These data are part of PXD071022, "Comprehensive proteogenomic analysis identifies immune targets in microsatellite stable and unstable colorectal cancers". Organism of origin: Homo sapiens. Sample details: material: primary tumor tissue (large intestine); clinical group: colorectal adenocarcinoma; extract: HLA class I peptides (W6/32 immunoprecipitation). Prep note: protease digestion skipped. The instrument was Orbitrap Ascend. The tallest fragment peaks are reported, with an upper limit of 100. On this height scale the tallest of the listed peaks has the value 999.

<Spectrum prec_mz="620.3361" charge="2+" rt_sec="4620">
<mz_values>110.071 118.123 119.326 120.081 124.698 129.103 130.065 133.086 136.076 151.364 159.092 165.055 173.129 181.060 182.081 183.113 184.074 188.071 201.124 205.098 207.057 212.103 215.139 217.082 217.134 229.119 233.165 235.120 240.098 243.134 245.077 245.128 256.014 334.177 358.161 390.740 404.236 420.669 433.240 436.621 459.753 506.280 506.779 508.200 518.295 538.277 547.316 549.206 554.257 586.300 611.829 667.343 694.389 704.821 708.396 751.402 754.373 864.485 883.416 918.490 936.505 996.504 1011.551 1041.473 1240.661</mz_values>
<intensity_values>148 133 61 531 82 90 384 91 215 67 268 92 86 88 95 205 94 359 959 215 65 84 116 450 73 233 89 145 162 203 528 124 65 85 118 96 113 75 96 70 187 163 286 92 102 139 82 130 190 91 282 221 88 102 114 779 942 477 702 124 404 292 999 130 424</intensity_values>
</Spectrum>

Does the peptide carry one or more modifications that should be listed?
Modifications to report: none.

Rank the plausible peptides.
EVFIGRPHVW
Reliability: 99%

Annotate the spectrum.
1011.55 [y8+], 201.12 [a2+], 751.40 [y6+], 120.08 [imm F], 864.49 [y7+], 936.51 [b8+], 611.83 [parent-NH3++], 159.09 [imm W], 229.12 [b2+], 205.10 [y1+], 459.75 [b8-H2O++], 506.28 [y8++], 110.07 [imm H], 235.12 [int(PH)], 538.28 [y4+], 918.49 [b8-H2O+], 518.30 [b9++], 694.39 [y5+]
Probably co-isolated: DELESIERSY [z=2] - 182.08 [y1+], 245.08 [b2+], 358.16 [b3+], 554.26 [y4+], 667.34 [y5+], 754.37 [y6+], 883.42 [y7+], 996.50 [y8+]